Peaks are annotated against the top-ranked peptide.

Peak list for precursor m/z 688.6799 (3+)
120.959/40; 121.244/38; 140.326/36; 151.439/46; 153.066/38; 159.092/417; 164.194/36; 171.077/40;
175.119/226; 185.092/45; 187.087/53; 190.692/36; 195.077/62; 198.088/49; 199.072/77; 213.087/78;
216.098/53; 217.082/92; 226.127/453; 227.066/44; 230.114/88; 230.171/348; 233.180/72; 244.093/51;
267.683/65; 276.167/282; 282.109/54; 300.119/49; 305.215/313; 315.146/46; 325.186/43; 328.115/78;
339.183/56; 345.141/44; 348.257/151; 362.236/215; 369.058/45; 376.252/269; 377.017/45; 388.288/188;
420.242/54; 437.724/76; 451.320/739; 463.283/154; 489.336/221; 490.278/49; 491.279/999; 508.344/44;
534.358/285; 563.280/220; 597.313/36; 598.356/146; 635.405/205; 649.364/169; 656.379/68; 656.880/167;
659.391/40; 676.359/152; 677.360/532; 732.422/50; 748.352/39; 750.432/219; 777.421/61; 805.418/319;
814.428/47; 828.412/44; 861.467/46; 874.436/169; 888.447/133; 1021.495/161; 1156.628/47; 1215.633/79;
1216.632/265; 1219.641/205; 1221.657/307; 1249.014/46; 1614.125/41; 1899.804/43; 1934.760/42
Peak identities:
m/z 159.09: Imm-W
m/z 305.22: whole tag
m/z 345.14: int. QSE
m/z 362.24: b1
m/z 451.32: y1
m/z 463.28: a2
m/z 491.28: b2
m/z 534.36: y2-CH4SO
m/z 598.36: y2
m/z 635.41: y3-CH4SO
m/z 649.36: a3
m/z 677.36: b3
m/z 750.43: y4-CH4SO
m/z 777.42: a4
m/z 805.42: b4
m/z 814.43: y4
m/z 874.44: b5-H2O
m/z 1021.50: b6
Candidate peptides:
* (tmtpro)-GEWQSETQDTM(ox)K(tmtpro) | 99%
Calculated monoisotopic mass: 2063.0127 Da | Share of listed intensity explained: 46% | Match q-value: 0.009 | Protein match: Gamma-aminobutyric acid type B receptor subunit 1 (Gabbr1, Q9Z0U4) | Organism: Rattus norvegicus | Neutral mass: 2063.018 Da

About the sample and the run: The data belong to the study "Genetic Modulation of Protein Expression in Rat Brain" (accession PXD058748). The sample was taken from Rattus norvegicus. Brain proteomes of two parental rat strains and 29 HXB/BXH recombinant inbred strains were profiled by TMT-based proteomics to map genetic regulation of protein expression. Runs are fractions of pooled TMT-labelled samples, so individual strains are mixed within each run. Sample details: material: whole brain. Proteolysis was carried out with trypsin. For these measurements the instrument was Orbitrap Fusion and fragmentation was done by HCD.